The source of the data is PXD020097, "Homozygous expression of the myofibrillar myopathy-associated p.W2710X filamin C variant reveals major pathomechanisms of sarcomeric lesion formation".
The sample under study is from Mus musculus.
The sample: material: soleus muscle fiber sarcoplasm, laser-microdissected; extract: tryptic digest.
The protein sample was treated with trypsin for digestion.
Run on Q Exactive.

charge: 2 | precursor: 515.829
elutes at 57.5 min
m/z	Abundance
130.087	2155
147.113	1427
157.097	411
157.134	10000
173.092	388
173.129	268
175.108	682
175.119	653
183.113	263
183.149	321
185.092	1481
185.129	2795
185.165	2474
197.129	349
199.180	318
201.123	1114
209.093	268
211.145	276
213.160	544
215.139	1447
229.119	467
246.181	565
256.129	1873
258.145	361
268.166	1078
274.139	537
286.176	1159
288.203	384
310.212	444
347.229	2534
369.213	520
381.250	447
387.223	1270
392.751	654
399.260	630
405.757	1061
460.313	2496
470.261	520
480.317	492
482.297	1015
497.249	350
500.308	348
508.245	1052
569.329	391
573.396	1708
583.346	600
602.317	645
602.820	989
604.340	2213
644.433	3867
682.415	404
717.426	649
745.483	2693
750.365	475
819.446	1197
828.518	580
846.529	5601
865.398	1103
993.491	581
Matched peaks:
130.09 → y1-NH3
147.11 → y1
157.13 → a2
173.09 → internal TA
173.13 → internal TV-CO
183.11 → internal TV-H2O
185.13 → b2
197.13 → internal IT-H2O
201.12 → internal TV
215.14 → internal IT
246.18 → y2
256.13 → internal TTA-H2O
268.17 → b3-H2O
274.14 → internal TTA
286.18 → b3
347.23 → y3
369.21 → b4-H2O
387.22 → b4
399.26 → internal TAIL
460.31 → y4
573.40 → y5
644.43 → y6
745.48 → y7
828.52 → y8-H2O
846.53 → y8
Peptide call: AITTAILTVK (99%)
Mods: none; Molecular formula: C47H87N11O14; Explained intensity: 66%; Cleavages seen: 8 of 9; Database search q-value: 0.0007; Specificity: one end was not made by the enzyme